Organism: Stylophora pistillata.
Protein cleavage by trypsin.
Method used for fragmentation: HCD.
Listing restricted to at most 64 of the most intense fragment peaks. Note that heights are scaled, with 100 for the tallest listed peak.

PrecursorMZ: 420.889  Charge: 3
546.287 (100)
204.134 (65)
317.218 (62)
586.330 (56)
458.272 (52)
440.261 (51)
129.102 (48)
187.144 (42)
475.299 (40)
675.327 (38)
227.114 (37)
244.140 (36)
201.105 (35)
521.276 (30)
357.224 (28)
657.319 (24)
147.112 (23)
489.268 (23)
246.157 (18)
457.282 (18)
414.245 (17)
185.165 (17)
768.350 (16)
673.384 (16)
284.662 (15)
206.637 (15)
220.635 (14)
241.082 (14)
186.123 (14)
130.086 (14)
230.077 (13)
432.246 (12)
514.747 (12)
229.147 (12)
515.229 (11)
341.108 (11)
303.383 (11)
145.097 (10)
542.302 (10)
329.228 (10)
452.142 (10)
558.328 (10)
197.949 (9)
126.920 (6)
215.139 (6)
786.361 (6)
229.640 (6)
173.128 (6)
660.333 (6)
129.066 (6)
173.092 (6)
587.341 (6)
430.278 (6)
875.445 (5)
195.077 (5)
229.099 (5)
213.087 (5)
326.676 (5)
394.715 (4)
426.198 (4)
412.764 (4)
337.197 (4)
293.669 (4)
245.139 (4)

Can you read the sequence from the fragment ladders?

Precursor at m/z 420.889 and 3+, hence neutral mass 1259.645 Da.

y series, reading in from the C-terminus, initial value water plus a proton (19.018):
y1 147.112: +128.094 = K
y2 204.134: +57.022 = G
y3 317.218: +113.084 = L/I
y4 432.246: +115.028 = D
y5 489.268: +57.022 = G
y6 546.287: +57.019 = G
y7 675.327: +129.040 = E
Final y -> MH+: 585.33 = an unassigned stretch

b series | from N-terminus | start H+ (1.007):
b2 244.140: +243.133 = a gap, perhaps D + K, or R + S
b3 357.224: +113.084 = L/I
b4 458.272: +101.048 = T
b5 586.330: +128.058 = Q

Sequence with mass gaps: <gap 243.133>LTQEGGDLGK. I and L are not distinguished.

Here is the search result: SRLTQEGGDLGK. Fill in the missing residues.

243.133: SR, 243.133 by calculation
Peptide mass: 1259.647 Da (calculated).

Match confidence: near certain
Ion assignments:
129.102 → y1-H2O
130.086 → y1-NH3
147.112 → y1
186.123 → y2-H2O
187.144 → LT-CO internal
204.134 → y2
215.139 → LT internal
220.635 → b4-H2O^2
227.114 → b2-NH3
229.640 → b4^2
230.077 → GGD internal
244.140 → b2
245.139 → y5^2
284.662 → b5-H2O^2
293.669 → b5^2
317.218 → y3
329.228 → a3
357.224 → b3
430.278 → a4
432.246 → y4
440.261 → b4-H2O
458.272 → b4
489.268 → y5
546.287 → y6
586.330 → b5
657.319 → y7-H2O
675.327 → y7
786.361 → y8-NH3